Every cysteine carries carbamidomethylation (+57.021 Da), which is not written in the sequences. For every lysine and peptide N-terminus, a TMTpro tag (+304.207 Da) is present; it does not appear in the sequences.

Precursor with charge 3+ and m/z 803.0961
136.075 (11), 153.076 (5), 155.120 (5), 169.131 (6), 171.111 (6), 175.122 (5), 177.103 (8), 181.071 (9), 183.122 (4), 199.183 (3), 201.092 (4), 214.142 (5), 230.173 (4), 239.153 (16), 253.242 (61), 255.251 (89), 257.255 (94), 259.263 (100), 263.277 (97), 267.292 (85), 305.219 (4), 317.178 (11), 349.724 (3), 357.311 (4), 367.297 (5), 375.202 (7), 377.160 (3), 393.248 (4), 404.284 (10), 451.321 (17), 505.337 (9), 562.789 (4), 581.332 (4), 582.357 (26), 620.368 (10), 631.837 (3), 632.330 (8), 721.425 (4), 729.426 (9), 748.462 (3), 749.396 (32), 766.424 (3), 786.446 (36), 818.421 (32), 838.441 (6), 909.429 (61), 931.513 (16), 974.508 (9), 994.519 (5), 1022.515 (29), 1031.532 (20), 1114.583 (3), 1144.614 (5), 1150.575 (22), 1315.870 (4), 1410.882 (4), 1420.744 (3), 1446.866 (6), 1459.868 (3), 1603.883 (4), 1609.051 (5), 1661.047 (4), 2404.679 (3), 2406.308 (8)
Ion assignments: 909.429 b(5) | 786.446 y(4) | 749.396 b(4) | 1022.515 b(6) | 582.357 y(2) | 1150.575 b(7) | 1031.532 y(7) | 451.321 y(1) | 404.284 b(1) | 620.368 b(3) | 729.426 y(3) | 505.337 b(2) | 974.508 y(6) | 994.519 a(6) | 1144.614 y(8)
Best match: VTDECIQILGGMGFMK
Chance of being right: 0.99
Modified residues: only the fixed ones | Calculated monoisotopic mass: 2406.2606 Da | Precursor mass error: +2.4 ppm | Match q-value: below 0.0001 | Source protein: Very long-chain specific acyl-CoA dehydrogenase, mitochondrial (Acadvl, G3GYA2) | Neutral mass: 2406.266 Da

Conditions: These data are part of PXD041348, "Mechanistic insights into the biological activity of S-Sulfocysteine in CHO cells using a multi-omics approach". Sample origin: Cricetulus griseus. Sample conditions: run type: fraction series; strain: CHO-K1 GS; material: cells; extract: tryptic peptides, high pH reversed-phase fraction; fraction: fraction 4. Enzyme used for proteolysis: trypsin. Acquisition instrument: timsTOF Pro.